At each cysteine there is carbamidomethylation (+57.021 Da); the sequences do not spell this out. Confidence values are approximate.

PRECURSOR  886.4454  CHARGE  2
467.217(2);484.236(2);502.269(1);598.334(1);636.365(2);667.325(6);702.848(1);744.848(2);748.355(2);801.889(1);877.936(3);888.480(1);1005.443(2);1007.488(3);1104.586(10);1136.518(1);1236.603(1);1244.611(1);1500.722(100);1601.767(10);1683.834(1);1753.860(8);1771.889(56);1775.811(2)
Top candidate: GLTPPAVENYEVQAQR
Posterior probability: 80%
Precursor neutral mass: 1770.876 Da
Peak identities: y4 = 502.269, b7 = 636.365, precursor-NH3++ = 877.936, y8 = 1007.488, y9 = 1136.518, y13 = 1500.722, y14 = 1601.767

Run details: Source organism: Periconia digitata. Experimental condition: strain: Y3 (CNCM I-4278); material: mycelium. Protease for the digest: trypsin. MS used: timsTOF Pro.